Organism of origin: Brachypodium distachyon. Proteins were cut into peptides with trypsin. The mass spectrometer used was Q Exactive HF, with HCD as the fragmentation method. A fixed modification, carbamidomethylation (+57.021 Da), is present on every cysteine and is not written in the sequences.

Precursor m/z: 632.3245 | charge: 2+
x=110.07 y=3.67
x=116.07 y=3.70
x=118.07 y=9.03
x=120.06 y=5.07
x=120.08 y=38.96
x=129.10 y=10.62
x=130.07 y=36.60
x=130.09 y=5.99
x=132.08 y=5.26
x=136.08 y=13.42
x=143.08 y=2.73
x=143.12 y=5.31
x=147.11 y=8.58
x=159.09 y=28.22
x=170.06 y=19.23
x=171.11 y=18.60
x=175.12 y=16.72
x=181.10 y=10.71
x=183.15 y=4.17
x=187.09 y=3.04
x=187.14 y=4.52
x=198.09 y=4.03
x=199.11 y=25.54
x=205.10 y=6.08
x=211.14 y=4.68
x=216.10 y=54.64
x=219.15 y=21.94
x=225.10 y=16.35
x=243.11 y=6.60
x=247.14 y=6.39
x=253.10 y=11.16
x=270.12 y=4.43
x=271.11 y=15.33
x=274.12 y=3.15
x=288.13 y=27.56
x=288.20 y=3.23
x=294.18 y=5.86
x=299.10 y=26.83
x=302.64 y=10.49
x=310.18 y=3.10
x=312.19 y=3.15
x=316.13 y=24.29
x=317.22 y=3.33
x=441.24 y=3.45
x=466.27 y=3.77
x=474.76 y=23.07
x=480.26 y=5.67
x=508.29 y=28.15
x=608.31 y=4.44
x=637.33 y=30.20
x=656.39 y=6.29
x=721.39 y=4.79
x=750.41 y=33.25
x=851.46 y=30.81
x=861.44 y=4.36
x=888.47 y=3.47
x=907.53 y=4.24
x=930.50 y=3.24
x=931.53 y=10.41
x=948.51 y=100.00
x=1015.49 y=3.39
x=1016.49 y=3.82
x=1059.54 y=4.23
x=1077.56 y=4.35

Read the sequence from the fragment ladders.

A neutral mass of 1262.634 Da follows from the precursor at m/z 632.3245 with charge 2+.

The y-ion series, read from the C-terminus, with a start of 19.018 (water plus a proton):
y1 175.12: +156.10 = R
y2 288.20: +113.08 = L/I
y4 508.29: +220.09 = possibly G + Y (order not shown)
y5 637.33: +129.04 = E
y6 750.41: +113.08 = L/I
y7 851.46: +101.05 = T
y8 948.51: +97.05 = P
y9 1077.56: +129.05 = E
Beyond the last y ion, up to the whole peptide (MH+): 186.08 = W

Sequence with mass gaps: WEPTLE(220.09 Da)LR. L stands for leucine or isoleucine, which have the same mass.

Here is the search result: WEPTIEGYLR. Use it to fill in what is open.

220.09: GY, 220.085 by calculation
Peptide mass: 1262.630 Da (calculated).

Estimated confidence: 99%
Assignments:
136.08	imm(Y)
159.09	imm(W)
171.11	PT-CO internal
175.12	y1
181.10	PT-H2O internal
199.11	PT internal
288.13	a2
288.20	y2
294.18	PTI-H2O internal
312.19	PTI internal
316.13	b2
441.24	EPTI internal
474.76	y8++
508.29	y4
637.33	y5
750.41	y6
851.46	y7
930.50	y8-H2O
948.51	y8
1059.54	y9-H2O
1077.56	y9